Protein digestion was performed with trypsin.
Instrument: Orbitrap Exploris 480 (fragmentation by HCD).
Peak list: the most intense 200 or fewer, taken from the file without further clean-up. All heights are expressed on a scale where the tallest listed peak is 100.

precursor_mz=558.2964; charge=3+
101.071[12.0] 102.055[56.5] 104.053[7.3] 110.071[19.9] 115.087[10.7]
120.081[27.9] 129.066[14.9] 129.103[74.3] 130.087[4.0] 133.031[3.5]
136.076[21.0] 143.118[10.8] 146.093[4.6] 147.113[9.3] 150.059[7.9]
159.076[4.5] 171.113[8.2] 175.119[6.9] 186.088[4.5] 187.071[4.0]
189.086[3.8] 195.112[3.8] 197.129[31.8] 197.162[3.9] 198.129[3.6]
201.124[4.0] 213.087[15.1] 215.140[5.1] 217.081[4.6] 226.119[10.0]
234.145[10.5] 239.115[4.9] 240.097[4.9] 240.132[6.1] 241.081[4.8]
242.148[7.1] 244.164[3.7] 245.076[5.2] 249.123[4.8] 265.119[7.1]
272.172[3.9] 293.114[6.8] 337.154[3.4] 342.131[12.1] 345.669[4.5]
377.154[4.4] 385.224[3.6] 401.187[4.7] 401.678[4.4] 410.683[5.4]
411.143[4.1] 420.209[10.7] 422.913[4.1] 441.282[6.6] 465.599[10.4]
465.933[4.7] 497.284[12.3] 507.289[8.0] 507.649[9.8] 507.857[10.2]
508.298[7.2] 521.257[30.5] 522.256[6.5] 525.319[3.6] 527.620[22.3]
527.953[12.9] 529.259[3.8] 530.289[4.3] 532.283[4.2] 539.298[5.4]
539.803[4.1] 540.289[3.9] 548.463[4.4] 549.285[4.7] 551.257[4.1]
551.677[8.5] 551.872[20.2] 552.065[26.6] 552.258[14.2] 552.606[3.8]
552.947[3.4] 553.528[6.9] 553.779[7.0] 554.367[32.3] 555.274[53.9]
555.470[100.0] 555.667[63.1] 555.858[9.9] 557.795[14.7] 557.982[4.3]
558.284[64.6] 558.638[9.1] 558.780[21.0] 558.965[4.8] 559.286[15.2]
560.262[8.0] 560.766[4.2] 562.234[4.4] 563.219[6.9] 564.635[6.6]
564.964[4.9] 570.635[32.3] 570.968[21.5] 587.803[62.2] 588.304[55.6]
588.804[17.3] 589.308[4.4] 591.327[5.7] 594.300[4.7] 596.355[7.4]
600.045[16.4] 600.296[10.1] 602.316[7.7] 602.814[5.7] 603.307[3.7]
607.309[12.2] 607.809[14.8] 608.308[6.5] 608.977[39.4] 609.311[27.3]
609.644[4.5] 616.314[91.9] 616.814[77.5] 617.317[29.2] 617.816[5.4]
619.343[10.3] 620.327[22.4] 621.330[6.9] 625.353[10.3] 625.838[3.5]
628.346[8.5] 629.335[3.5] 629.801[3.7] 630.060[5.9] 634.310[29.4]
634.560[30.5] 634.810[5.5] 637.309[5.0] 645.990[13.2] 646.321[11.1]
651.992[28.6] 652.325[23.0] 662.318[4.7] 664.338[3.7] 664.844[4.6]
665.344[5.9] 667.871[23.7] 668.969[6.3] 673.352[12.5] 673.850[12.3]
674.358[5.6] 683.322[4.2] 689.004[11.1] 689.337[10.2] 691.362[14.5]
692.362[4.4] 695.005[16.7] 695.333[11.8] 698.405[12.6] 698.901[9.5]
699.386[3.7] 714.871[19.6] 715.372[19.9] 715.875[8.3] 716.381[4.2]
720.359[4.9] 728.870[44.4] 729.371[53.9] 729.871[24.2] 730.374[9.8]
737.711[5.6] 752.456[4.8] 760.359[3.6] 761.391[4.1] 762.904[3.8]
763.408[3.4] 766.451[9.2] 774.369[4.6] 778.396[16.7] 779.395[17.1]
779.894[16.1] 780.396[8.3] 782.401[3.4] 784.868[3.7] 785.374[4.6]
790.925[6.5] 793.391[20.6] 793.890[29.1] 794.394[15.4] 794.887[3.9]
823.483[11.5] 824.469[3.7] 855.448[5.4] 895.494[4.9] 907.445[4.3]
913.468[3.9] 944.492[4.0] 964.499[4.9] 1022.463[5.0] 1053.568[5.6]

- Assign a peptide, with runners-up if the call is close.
  KQLALPDESAVTGESK
Estimated confidence: 0.99

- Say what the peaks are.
  101.071 (immonium Q); 102.055 (immonium E); 120.081 (b2-H2O(2+)); 129.103 (y1-H2O); 130.087 (y1-NH3); 147.113 (y1); 234.145 (y2); 240.132 (b2-NH3); 420.209 (y4); 441.282 (b4); 521.257 (y5); 522.256 (y5+i); 551.257 (y11-H2O(2+)); 554.367 (b5); 560.262 (y11(2+)); 560.766 (y11(2+)+i); 602.316 (y6-H2O); 620.327 (y6); 621.330 (y6+i); 673.352 (y7-H2O); 674.358 (y7-H2O+i); 691.362 (y7); 692.362 (y7+i); 766.451 (b7); 778.396 (y8); 895.494 (b8); 907.445 (y9); 1022.463 (y10); 1053.568 (b10)

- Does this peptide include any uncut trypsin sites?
  No cut occurred after K1, so the count is 1.